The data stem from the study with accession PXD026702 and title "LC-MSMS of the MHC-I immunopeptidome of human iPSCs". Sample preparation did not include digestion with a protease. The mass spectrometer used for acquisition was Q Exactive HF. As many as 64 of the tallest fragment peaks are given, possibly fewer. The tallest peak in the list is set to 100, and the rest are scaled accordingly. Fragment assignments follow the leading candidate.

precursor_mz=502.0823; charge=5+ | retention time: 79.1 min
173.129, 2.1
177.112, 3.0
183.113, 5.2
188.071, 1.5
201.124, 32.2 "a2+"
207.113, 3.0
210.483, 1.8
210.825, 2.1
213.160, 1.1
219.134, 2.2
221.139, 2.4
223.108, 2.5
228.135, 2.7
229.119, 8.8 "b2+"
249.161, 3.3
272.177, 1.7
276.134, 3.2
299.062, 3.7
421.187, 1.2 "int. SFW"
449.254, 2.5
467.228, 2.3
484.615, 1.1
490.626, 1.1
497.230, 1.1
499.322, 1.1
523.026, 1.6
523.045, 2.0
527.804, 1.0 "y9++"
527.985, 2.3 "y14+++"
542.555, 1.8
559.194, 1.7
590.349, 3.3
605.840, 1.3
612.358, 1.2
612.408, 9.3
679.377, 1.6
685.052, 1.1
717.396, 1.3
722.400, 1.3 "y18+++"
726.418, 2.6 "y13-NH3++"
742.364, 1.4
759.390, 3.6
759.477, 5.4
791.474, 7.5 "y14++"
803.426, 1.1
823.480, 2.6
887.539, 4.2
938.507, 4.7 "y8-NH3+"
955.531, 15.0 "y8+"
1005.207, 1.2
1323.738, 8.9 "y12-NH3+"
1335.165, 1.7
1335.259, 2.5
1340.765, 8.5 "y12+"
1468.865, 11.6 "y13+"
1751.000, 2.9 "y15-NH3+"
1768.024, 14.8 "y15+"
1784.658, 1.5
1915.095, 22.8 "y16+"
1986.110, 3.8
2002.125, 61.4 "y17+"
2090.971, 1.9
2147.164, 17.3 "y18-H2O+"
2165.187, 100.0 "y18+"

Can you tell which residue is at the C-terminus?
Asparagine, symbol N.

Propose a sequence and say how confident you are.
LDIYSFWLKSAKVPERKLQAN (confidence 99%)

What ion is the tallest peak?
The peak at m/z 2165.187 belongs to y18+, i.e. the last 18 residues (YSFWLKSAKVPERKLQAN), charge 1+.

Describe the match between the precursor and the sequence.
The m/z should be 502.0822 in theory, so the error is +0.3 ppm.

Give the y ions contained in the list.
y8, y9, y12, y13, y14, y15, y16, y17 and y18.